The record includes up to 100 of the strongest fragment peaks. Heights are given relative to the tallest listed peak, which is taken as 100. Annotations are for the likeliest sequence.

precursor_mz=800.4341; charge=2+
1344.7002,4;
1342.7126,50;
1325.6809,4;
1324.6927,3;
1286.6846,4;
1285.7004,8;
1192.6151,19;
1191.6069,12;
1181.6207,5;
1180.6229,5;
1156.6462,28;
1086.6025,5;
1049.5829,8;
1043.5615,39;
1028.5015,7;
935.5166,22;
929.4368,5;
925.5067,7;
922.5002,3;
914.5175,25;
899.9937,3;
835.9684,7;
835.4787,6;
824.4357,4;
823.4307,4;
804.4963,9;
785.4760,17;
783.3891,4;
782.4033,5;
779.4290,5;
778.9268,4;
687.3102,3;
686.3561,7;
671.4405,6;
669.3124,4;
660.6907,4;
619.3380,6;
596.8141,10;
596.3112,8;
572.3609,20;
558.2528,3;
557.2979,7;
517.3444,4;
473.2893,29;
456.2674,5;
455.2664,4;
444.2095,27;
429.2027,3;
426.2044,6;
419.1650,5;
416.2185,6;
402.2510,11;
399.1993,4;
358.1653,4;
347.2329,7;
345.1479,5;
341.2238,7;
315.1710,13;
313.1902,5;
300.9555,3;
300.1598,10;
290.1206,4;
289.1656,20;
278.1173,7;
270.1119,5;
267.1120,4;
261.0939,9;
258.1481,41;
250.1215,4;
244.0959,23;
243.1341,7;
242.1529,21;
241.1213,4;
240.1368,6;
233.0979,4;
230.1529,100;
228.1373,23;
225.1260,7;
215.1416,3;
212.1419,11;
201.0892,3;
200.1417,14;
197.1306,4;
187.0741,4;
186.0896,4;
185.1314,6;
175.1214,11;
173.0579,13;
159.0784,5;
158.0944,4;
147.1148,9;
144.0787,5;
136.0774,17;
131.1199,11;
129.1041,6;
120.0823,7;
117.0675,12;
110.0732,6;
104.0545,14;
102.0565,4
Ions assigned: [(175.1214, "y(1)"), (289.1656, "y(2)"), (402.2510, "y(3)"), (473.2893, "y(4)"), (572.3609, "y(5)"), (785.4760, "y(7)"), (914.5175, "y(8)"), (1043.5615, "y(9)"), (1156.6462, "y(10)"), (1285.7004, "y(11)"), (1342.7126, "y(12)"), (258.1481, "b(2)"), (315.1710, "b(3)"), (557.2979, "b(5)"), (929.4368, "b(8)"), (1028.5015, "b(9)"), (158.0944, "y(1)-NH3"), (456.2674, "y(4)-NH3"), (1324.6927, "y(12)-H2O"), (1325.6809, "y(12)-NH3"), (240.1368, "b(2)-H2O"), (426.2044, "b(4)-H2O"), (117.0675, "a(1)"), (230.1529, "a(2)"), (159.0784, "int GE-CO"), (185.1314, "int AI"), (187.0741, "int GE"), (200.1417, "int IN-CO"), (228.1373, "int IN"), (244.0959, "int EN"), (300.1598, "int LGE"), (313.1902, "int NVV"), (429.2027, "int GELE"), (102.0565, "immonium E")]
Assignment: (+57.02)-SLGELEENVVAINR
Assignment confidence: tentative

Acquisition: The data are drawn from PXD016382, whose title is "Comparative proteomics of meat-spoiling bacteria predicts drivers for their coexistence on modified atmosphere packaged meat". Recorded for this sample: material: bacterial cells; medium: meat simulation medium; time: exponential growth phase. The proteins were cleaved with trypsin. The fragmentation method was HCD, and the measurements were made on Q Exactive HF-X.